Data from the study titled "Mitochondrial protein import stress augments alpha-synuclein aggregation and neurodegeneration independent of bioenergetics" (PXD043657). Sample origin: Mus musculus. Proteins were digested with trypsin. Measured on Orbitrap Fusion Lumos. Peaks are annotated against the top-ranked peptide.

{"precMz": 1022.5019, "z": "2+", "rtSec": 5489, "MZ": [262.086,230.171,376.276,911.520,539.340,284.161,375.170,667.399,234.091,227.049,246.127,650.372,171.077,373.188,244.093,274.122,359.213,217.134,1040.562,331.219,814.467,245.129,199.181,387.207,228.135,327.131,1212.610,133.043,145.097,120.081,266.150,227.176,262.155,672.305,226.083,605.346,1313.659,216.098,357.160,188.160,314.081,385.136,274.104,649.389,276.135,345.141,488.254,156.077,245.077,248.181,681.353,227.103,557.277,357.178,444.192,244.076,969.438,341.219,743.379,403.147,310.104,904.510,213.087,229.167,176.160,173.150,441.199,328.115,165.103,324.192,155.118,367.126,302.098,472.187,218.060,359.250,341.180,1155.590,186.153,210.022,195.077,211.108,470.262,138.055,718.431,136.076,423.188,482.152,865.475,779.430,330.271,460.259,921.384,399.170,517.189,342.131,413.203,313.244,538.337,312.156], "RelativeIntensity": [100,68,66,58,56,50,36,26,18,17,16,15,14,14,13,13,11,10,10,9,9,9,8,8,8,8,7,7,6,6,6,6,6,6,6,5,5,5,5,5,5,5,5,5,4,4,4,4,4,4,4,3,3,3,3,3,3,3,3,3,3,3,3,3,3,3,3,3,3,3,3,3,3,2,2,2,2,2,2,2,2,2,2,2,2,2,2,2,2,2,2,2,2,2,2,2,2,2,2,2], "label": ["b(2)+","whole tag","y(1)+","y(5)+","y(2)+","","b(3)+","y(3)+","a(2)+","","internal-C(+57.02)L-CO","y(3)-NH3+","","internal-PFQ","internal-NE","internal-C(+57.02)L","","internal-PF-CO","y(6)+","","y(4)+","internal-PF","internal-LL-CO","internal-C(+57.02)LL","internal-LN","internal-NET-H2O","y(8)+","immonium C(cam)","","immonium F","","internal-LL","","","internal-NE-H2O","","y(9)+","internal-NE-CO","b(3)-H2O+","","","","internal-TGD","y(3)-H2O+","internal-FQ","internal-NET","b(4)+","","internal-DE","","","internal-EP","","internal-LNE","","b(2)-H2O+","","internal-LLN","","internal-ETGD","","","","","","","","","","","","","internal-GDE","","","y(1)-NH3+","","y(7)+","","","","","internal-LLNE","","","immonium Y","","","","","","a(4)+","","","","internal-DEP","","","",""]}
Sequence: TC(+57.02)LLNETGDEPFQYK(+229.16)
Match confidence: 99%
Modifications: carbamidomethylation on C2 and a TMT 6/10/11-plex tag on K15; Chemical formula: C87[13C]4H139N20[15N]O30S; Calculated monoisotopic mass: 2042.9822 Da; Share of listed intensity explained: 73%; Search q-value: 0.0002; Measured neutral mass: 2042.989 Da; Order not shown by the fragments: T1-C2, N5-E6